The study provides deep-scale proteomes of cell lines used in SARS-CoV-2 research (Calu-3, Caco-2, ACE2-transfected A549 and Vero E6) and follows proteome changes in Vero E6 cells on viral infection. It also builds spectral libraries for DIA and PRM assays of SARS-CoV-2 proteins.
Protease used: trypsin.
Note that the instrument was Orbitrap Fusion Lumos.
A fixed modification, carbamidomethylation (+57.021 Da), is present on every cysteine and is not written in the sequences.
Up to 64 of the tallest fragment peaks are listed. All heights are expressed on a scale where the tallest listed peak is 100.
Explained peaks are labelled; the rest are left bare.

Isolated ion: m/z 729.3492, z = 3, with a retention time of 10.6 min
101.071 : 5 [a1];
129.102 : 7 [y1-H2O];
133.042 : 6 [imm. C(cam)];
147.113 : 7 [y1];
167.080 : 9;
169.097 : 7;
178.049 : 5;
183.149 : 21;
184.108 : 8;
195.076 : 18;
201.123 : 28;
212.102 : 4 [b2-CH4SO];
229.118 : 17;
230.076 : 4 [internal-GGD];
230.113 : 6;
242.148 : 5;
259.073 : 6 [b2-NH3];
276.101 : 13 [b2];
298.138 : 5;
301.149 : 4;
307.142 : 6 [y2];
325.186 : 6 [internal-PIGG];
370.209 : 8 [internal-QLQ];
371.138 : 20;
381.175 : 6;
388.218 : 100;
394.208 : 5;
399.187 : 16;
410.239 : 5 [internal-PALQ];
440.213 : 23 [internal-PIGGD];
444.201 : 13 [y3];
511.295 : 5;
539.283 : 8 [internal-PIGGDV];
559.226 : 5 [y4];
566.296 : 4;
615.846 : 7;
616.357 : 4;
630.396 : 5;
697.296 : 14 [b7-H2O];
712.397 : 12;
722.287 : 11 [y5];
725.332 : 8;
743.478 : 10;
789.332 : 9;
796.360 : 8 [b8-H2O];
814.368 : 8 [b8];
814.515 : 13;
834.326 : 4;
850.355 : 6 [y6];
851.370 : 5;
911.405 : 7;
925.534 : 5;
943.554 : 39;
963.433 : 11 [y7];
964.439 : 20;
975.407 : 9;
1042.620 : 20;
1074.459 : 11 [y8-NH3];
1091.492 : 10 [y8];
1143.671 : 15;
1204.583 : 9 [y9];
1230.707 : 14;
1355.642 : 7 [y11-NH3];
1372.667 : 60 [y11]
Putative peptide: QM(ox)PIGGDVPALQLQYDHCK (prob. 99%)
Molecular formula: C94H148N26O30S2 | Calculated mass: 2185.0296 Da | Precursor error: -1.8 ppm | Matched intensity: 36% | Order not fixed by the main ion series: Q1-M2, P3-V8, P9-A10